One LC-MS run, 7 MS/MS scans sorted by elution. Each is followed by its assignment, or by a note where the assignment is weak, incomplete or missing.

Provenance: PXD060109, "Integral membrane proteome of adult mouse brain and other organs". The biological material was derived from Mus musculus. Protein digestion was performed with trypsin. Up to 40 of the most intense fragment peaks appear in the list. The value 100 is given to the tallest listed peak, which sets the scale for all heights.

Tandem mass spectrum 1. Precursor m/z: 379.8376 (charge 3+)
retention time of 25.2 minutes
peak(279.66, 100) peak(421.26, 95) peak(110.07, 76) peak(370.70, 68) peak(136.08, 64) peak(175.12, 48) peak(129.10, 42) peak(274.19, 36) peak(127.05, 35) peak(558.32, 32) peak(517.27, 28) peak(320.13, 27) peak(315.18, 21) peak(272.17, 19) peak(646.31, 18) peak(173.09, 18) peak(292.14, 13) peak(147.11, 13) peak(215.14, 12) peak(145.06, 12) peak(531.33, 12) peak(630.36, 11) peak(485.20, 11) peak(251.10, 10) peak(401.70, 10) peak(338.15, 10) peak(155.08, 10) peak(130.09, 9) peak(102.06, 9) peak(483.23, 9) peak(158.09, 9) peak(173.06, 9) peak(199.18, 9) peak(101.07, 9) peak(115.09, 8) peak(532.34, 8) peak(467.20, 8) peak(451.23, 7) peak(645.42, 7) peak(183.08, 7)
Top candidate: GDYNKEM[Oxidation]HK
Confidence: 0.45
Measured neutral mass: 1136.491 Da
Identified fragments:
peak(279.66, 100)[none] peak(421.26, 95)[none] peak(110.07, 76)[immonium H] peak(370.70, 68)[none] peak(136.08, 64)[immonium Y] peak(175.12, 48)[none] peak(129.10, 42)[y1-H2O] peak(274.19, 36)[none] peak(127.05, 35)[none] peak(558.32, 32)[none] peak(517.27, 28)[none] peak(320.13, 27)[none] peak(315.18, 21)[none] peak(272.17, 19)[none] peak(646.31, 18)[none] peak(173.09, 18)[none] peak(292.14, 13)[none] peak(147.11, 13)[y1] peak(215.14, 12)[none] peak(145.06, 12)[a2] peak(531.33, 12)[none] peak(630.36, 11)[none] peak(485.20, 11)[none] peak(251.10, 10)[none] peak(401.70, 10)[y6++] peak(338.15, 10)[none] peak(155.08, 10)[none] peak(130.09, 9)[y1-NH3] peak(102.06, 9)[immonium E] peak(483.23, 9)[y7++] peak(158.09, 9)[none] peak(173.06, 9)[b2] peak(199.18, 9)[none] peak(101.07, 9)[none] peak(115.09, 8)[none] peak(532.34, 8)[none] peak(467.20, 8)[none] peak(451.23, 7)[y7-CH4SO++] peak(645.42, 7)[none] peak(183.08, 7)[none]

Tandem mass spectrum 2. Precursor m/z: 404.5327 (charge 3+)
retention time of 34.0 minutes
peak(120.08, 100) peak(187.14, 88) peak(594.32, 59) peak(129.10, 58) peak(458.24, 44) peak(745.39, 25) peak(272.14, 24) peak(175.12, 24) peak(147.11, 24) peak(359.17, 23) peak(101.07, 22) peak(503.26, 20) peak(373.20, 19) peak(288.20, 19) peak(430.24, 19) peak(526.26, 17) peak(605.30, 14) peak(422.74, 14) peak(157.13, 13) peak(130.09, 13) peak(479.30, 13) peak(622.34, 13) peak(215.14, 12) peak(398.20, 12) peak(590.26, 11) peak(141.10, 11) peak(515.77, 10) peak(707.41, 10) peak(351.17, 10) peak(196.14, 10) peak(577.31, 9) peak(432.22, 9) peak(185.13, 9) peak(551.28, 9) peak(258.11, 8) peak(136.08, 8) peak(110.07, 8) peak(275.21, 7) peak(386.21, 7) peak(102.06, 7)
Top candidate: RN[Deamidated]SVFQQGM[Oxidation]K
Confidence: 0.90
PTMs: deamidation on N2 and oxidation on M9; Formula: C50H82N16O17S; Explained intensity: 45%; Measured neutral mass: 1210.576 Da
Identified fragments:
peak(120.08, 100)[immonium F] peak(187.14, 88)[none] peak(594.32, 59)[none] peak(129.10, 58)[y1-H2O] peak(458.24, 44)[b4] peak(745.39, 25)[none] peak(272.14, 24)[b2] peak(175.12, 24)[none] peak(147.11, 24)[y1] peak(359.17, 23)[b3] peak(101.07, 22)[immonium Q] peak(503.26, 20)[none] peak(373.20, 19)[none] peak(288.20, 19)[none] peak(430.24, 19)[a4] peak(526.26, 17)[none] peak(605.30, 14)[b5] peak(422.74, 14)[none] peak(157.13, 13)[none] peak(130.09, 13)[y1-NH3] peak(479.30, 13)[none] peak(622.34, 13)[none] peak(215.14, 12)[none] peak(398.20, 12)[none] peak(590.26, 11)[y5-NH3] peak(141.10, 11)[none] peak(515.77, 10)[none] peak(707.41, 10)[none] peak(351.17, 10)[y3] peak(196.14, 10)[none] peak(577.31, 9)[a5] peak(432.22, 9)[none] peak(185.13, 9)[none] peak(551.28, 9)[none] peak(258.11, 8)[none] peak(136.08, 8)[none] peak(110.07, 8)[none] peak(275.21, 7)[none] peak(386.21, 7)[none] peak(102.06, 7)[none]

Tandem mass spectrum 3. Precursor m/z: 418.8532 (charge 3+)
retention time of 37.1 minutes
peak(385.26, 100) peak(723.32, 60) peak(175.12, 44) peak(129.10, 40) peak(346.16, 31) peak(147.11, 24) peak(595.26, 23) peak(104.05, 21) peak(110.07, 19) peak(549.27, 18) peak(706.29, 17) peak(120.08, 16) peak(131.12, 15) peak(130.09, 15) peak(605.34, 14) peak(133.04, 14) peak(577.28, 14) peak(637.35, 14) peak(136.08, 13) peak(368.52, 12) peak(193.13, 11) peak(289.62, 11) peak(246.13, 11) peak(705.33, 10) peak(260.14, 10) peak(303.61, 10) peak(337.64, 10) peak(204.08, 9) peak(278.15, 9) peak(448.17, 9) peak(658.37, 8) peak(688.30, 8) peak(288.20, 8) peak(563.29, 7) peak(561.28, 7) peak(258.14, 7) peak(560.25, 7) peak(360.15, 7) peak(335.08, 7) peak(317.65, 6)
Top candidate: C[Trioxidation]GNHHC[Carbamidomethyl]IPLR
Confidence: 0.30
Measured neutral mass: 1253.538 Da
Identified fragments:
peak(385.26, 100)[y3] peak(723.32, 60)[none] peak(175.12, 44)[y1] peak(129.10, 40)[none] peak(346.16, 31)[none] peak(147.11, 24)[none] peak(595.26, 23)[none] peak(104.05, 21)[none] peak(110.07, 19)[immonium H] peak(549.27, 18)[none] peak(706.29, 17)[none] peak(120.08, 16)[none] peak(131.12, 15)[none] peak(130.09, 15)[none] peak(605.34, 14)[none] peak(133.04, 14)[immonium C(cam)] peak(577.28, 14)[none] peak(637.35, 14)[none] peak(136.08, 13)[none] peak(368.52, 12)[y9+++] peak(193.13, 11)[y3++] peak(289.62, 11)[none] peak(246.13, 11)[none] peak(705.33, 10)[none] peak(260.14, 10)[none] peak(303.61, 10)[none] peak(337.64, 10)[none] peak(204.08, 9)[none] peak(278.15, 9)[none] peak(448.17, 9)[none] peak(658.37, 8)[y5] peak(688.30, 8)[none] peak(288.20, 8)[y2] peak(563.29, 7)[none] peak(561.28, 7)[none] peak(258.14, 7)[none] peak(560.25, 7)[none] peak(360.15, 7)[none] peak(335.08, 7)[none] peak(317.65, 6)[none]

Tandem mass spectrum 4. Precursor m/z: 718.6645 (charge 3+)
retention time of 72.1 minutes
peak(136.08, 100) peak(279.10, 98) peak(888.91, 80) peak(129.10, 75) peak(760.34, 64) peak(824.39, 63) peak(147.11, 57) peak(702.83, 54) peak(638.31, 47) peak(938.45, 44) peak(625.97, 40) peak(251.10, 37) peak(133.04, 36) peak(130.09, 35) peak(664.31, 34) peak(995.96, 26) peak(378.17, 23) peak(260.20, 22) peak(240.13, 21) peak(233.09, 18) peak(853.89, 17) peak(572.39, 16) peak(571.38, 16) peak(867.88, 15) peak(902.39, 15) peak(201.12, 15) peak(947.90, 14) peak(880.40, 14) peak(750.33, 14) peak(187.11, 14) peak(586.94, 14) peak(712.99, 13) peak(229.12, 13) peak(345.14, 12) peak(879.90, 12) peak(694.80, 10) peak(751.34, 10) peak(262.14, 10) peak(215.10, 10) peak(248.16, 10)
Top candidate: YDVEKDEPVRDAN[Ammonia-loss]GYC[Carbamidomethyl]IK
Confidence: 0.65
Measured neutral mass: 2152.972 Da
Identified fragments:
peak(136.08, 100)[immonium Y] peak(279.10, 98)[b2] peak(888.91, 80)[y15++] peak(129.10, 75)[y1-H2O] peak(760.34, 64)[y13++] peak(824.39, 63)[y14++] peak(147.11, 57)[y1] peak(702.83, 54)[y12++] peak(638.31, 47)[y11++] peak(938.45, 44)[y16++] peak(625.97, 40)[y16+++] peak(251.10, 37)[a2] peak(133.04, 36)[immonium C(cam)] peak(130.09, 35)[y1-NH3] peak(664.31, 34)[y17+++] peak(995.96, 26)[y17++] peak(378.17, 23)[b3] peak(260.20, 22)[y2] peak(240.13, 21)[none] peak(233.09, 18)[none] peak(853.89, 17)[none] peak(572.39, 16)[none] peak(571.38, 16)[none] peak(867.88, 15)[b15++] peak(902.39, 15)[none] peak(201.12, 15)[internal VE-CO] peak(947.90, 14)[b16++] peak(880.40, 14)[y15-NH3++] peak(750.33, 14)[b6] peak(187.11, 14)[internal DV-CO] peak(586.94, 14)[none] peak(712.99, 13)[p-NH3+++] peak(229.12, 13)[internal VE] peak(345.14, 12)[none] peak(879.90, 12)[y15-H2O++] peak(694.80, 10)[none] peak(751.34, 10)[y13-H2O++] peak(262.14, 10)[none] peak(215.10, 10)[internal DV] peak(248.16, 10)[none]

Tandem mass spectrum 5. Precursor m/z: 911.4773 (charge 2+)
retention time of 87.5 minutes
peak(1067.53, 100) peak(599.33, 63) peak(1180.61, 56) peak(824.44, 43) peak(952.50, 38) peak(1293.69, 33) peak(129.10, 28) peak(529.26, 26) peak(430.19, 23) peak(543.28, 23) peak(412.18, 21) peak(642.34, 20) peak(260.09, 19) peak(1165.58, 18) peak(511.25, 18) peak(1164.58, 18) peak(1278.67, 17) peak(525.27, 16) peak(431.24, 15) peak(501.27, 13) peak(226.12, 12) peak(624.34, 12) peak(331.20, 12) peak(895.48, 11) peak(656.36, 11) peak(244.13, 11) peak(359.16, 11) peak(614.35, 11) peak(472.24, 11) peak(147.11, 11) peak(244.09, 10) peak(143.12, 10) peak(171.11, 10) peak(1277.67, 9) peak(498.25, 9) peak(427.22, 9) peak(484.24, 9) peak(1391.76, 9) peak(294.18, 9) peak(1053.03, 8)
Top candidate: GLSGDVLIN[Deamidated]GAPQPAHFK
Confidence: 0.99
PTMs: deamidation on N9; Formula: C82H128N22O25; Explained intensity: 75%; Organism: Mus musculus; Measured neutral mass: 1820.940 Da
Identified fragments:
peak(1067.53, 100)[y10] peak(599.33, 63)[y5] peak(1180.61, 56)[y11] peak(824.44, 43)[y7] peak(952.50, 38)[y9] peak(1293.69, 33)[y12] peak(129.10, 28)[y1-H2O] peak(529.26, 26)[b6] peak(430.19, 23)[b5] peak(543.28, 23)[none] peak(412.18, 21)[b5-H2O] peak(642.34, 20)[b7] peak(260.09, 19)[internal SGD] peak(1165.58, 18)[none] peak(511.25, 18)[b6-H2O] peak(1164.58, 18)[none] peak(1278.67, 17)[none] peak(525.27, 16)[none] peak(431.24, 15)[none] peak(501.27, 13)[a6] peak(226.12, 12)[internal PQ] peak(624.34, 12)[b7-H2O] peak(331.20, 12)[none] peak(895.48, 11)[y8] peak(656.36, 11)[none] peak(244.13, 11)[none] peak(359.16, 11)[internal SGDV] peak(614.35, 11)[a7] peak(472.24, 11)[none] peak(147.11, 11)[y1] peak(244.09, 10)[internal N[Deamidated]GA] peak(143.12, 10)[a2] peak(171.11, 10)[b2] peak(1277.67, 9)[none] peak(498.25, 9)[none] peak(427.22, 9)[none] peak(484.24, 9)[none] peak(1391.76, 9)[none] peak(294.18, 9)[y2] peak(1053.03, 8)[none]

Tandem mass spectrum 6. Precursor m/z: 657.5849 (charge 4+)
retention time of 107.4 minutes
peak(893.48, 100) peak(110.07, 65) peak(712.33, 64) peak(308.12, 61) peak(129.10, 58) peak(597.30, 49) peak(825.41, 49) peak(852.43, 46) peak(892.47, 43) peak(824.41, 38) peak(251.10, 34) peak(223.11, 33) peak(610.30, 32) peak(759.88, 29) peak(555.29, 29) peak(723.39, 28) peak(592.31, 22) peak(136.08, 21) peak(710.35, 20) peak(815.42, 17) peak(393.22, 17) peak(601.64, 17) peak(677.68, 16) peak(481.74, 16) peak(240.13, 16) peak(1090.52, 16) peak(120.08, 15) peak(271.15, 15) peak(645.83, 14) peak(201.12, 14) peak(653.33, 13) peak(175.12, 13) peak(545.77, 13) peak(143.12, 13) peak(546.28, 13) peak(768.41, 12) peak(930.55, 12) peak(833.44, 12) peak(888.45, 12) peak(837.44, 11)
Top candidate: NRPGNALEKEVESIGAHLN[Deamidated]AYSTR
Confidence: 0.99
PTMs: deamidation on N19; Formula: C111H179N35O39; Explained intensity: 64%; Organism: Mus musculus; Measured neutral mass: 2626.310 Da
Identified fragments:
peak(893.48, 100)[none] peak(110.07, 65)[immonium H] peak(712.33, 64)[y6] peak(308.12, 61)[none] peak(129.10, 58)[none] peak(597.30, 49)[y5] peak(825.41, 49)[y7] peak(852.43, 46)[b8] peak(892.47, 43)[none] peak(824.41, 38)[y15++] peak(251.10, 34)[internal YS] peak(223.11, 33)[internal YS-CO] peak(610.30, 32)[b6] peak(759.88, 29)[y14++] peak(555.29, 29)[b10++] peak(723.39, 28)[b7] peak(592.31, 22)[none] peak(136.08, 21)[immonium Y] peak(710.35, 20)[y13++] peak(815.42, 17)[none] peak(393.22, 17)[none] peak(601.64, 17)[b17+++] peak(677.68, 16)[b19+++] peak(481.74, 16)[y8++] peak(240.13, 16)[none] peak(1090.52, 16)[y10] peak(120.08, 15)[none] peak(271.15, 15)[b2] peak(645.83, 14)[y12++] peak(201.12, 14)[internal SI] peak(653.33, 13)[p-NH3++++] peak(175.12, 13)[y1] peak(545.77, 13)[y10++] peak(143.12, 13)[none] peak(546.28, 13)[b10-H2O++] peak(768.41, 12)[none] peak(930.55, 12)[none] peak(833.44, 12)[b16++] peak(888.45, 12)[y16++] peak(837.44, 11)[none]

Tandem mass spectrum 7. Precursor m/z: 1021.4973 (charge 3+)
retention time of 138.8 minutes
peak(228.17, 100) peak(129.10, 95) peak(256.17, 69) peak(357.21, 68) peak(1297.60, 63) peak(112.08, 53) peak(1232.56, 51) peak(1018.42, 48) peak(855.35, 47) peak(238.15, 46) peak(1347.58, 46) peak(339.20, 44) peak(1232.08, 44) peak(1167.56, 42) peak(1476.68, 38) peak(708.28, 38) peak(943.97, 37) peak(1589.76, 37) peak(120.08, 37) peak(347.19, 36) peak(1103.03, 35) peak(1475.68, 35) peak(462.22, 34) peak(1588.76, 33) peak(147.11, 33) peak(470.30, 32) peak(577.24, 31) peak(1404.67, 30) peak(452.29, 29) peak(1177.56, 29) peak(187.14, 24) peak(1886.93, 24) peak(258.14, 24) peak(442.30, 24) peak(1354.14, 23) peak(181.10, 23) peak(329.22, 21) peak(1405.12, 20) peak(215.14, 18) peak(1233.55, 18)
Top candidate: [Formyl]-KVTLMEEGFNPTVIKDTLYFMDDAEK
Confidence: 0.60
Lower-ranked matches: K[Formyl]VTLMEEGFNPTVIKDTLYFMDDAEK (0.30)
The fragments leave the site open.
Organism: Mus musculus; Measured neutral mass: 3061.470 Da
Identified fragments, assuming the first:
peak(228.17, 100)[a2] peak(129.10, 95)[a1] peak(256.17, 69)[b2] peak(357.21, 68)[b3] peak(1297.60, 63)[none] peak(112.08, 53)[none] peak(1232.56, 51)[y10] peak(1018.42, 48)[y8] peak(855.35, 47)[y7] peak(238.15, 46)[b2-H2O] peak(1347.58, 46)[y11] peak(339.20, 44)[b3-H2O] peak(1232.08, 44)[none] peak(1167.56, 42)[none] peak(1476.68, 38)[y12 iso1] peak(708.28, 38)[y6] peak(943.97, 37)[none] peak(1589.76, 37)[y13 iso1] peak(120.08, 37)[immonium F] peak(347.19, 36)[y3] peak(1103.03, 35)[none] peak(1475.68, 35)[y12] peak(462.22, 34)[y4] peak(1588.76, 33)[y13] peak(147.11, 33)[y1] peak(470.30, 32)[b4] peak(577.24, 31)[y5] peak(1404.67, 30)[none] peak(452.29, 29)[b4-H2O] peak(1177.56, 29)[b10] peak(187.14, 24)[internal TL-CO] peak(1886.93, 24)[none] peak(258.14, 24)[y2-H2O] peak(442.30, 24)[a4] peak(1354.14, 23)[none] peak(181.10, 23)[none] peak(329.22, 21)[a3] peak(1405.12, 20)[none] peak(215.14, 18)[internal TL] peak(1233.55, 18)[none]